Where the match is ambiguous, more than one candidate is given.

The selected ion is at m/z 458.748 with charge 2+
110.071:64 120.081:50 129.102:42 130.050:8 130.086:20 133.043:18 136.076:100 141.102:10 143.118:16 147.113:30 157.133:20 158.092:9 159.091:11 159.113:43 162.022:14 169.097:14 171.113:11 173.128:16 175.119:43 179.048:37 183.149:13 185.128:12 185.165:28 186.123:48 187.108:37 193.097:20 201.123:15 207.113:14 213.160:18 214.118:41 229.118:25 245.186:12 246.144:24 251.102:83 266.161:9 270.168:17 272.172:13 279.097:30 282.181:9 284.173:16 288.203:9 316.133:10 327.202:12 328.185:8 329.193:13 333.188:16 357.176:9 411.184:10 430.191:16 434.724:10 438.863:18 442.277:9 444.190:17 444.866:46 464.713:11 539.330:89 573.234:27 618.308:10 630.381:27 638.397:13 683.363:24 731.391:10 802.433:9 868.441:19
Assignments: 175.119 y1 +R; 272.172 y2 +P; 329.193 y3 +G; 442.277 y4 +I; 539.330 y5 +P; 270.168 y5^2+; 638.397 y6 +V; 279.097 b2 +DY; 158.092 y1-17; 251.102 a2; 136.076 imm Y
What it could be: {"DYVPIGPR": 0.99}
Mods: none
Explained intensity: 28%
Cleavages seen: 6 of 7
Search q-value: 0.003
Measured neutral mass: 915.481 Da
Specificity: one end was not made by the enzyme

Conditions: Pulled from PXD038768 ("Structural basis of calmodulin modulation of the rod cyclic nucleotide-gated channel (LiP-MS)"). The sample was obtained from Bos taurus. Limited proteolysis coupled to mass spectrometry (LiP-MS) was used to map structural changes in the rod cyclic nucleotide-gated channel when it binds calmodulin, directly in native bovine rod outer segment membranes. Membrane suspensions were incubated with increasing amounts of calmodulin (0-3 ug) and briefly digested with proteinase K (LiP), or mock-treated with water as trypsin-only controls, in quadruplicates. Recorded for this sample: material: rod outer segment membranes. Cleaved with trypsin. Which instrument and fragmentation? Orbitrap Exploris 480 and HCD.